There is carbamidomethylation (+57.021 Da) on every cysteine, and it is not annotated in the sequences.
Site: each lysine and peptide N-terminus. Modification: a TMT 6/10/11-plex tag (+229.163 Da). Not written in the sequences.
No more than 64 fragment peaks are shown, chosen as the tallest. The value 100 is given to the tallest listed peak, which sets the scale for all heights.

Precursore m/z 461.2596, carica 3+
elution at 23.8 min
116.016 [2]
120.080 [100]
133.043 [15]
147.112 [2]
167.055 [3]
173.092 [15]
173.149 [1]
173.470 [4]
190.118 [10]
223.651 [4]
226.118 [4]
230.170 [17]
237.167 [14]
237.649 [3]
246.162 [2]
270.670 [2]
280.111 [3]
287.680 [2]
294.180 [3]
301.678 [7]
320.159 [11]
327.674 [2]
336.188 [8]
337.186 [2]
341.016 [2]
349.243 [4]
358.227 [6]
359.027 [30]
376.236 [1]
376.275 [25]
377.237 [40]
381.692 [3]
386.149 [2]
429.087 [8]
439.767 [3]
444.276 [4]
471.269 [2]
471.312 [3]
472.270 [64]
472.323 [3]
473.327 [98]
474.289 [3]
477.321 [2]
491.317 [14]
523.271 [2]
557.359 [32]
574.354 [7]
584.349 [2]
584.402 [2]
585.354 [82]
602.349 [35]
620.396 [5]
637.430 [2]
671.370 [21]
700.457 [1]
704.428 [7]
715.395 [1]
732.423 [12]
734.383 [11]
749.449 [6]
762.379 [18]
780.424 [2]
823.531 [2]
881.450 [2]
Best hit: FPQCFPK - 0.99
Error: -4.3 ppm
Matched intensity: 50%
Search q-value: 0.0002
Organism: Chaetomium thermophilum
Measured neutral mass: 1380.757 Da
Matched peaks: {"imm F": 120.080, "imm C(cam)": 133.043, "internal-PQ": 226.118, "whole tag": 230.170, "y(2)++": 237.167, "a(1)+": 349.243, "y(1)+": 376.275, "b(1)+": 377.237, "internal-PQC": 386.149, "y(2)+": 473.327, "b(2)+": 474.289, "a(3)+": 574.354, "b(3)+": 602.349, "y(3)+": 620.396, "a(4)+": 734.383, "b(4)+": 762.379, "y(4)+": 780.424}

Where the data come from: Derived from Thermochaetoides thermophila. Digest: trypsin. The spectra come from Q Exactive Plus, and fragmentation was by HCD.